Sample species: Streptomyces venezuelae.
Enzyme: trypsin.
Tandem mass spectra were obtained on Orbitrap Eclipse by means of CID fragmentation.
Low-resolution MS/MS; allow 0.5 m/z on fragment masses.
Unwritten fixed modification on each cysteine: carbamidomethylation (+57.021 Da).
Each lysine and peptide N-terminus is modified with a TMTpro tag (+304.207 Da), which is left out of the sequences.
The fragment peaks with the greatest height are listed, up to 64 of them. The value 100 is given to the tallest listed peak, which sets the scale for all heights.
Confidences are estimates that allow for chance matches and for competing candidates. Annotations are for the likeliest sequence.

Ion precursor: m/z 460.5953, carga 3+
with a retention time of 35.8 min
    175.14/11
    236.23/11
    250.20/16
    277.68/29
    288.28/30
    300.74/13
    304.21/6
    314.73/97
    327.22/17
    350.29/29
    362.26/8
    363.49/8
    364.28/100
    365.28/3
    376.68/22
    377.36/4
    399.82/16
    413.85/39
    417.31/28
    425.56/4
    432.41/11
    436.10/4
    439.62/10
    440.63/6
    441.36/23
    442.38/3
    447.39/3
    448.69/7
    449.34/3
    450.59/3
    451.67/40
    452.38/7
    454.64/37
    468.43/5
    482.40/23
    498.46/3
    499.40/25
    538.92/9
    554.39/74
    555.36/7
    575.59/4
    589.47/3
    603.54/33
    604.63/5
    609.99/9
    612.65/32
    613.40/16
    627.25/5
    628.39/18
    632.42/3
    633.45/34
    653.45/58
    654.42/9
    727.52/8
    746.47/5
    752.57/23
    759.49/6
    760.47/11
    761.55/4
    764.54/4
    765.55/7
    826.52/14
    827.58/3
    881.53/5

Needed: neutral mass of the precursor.
From (m/z − 1.00728) × 3 we get 1378.764 Da.

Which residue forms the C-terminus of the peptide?
The residue is arginine (R).

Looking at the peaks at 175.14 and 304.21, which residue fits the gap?
A gap of 129.07 fits glutamate (E), residue mass 129.04.

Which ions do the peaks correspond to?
[(175.14, "y(1)"), (250.20, "b(2)²⁺"), (277.68, "y(4)²⁺"), (304.21, "y(2)"), (314.73, "b(3)²⁺"), (327.22, "y(5)²⁺"), (362.26, "b(1)"), (364.28, "b(4)²⁺"), (376.68, "y(6)²⁺"), (413.85, "b(5)²⁺"), (417.31, "y(3)"), (432.41, "y(7)-H2O²⁺"), (441.36, "y(7)²⁺"), (454.64, "precursor-H2O³⁺"), (482.40, "b(6)²⁺"), (499.40, "b(2)"), (538.92, "b(7)²⁺"), (554.39, "y(4)"), (555.36, "y(4) iso1"), (603.54, "b(8)²⁺"), (628.39, "b(3)"), (653.45, "y(5)"), (654.42, "y(5) iso1"), (727.52, "b(4)"), (752.57, "y(6)"), (826.52, "b(5)"), (827.58, "b(5) iso1"), (881.53, "y(7)")]

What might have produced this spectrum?
GHEVVHIER (confidence 0.99)

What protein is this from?
TIGR03364 family FAD-dependent oxidoreductase (DEJ46_25330, A0A5P2AWW5), residues 23 to 31.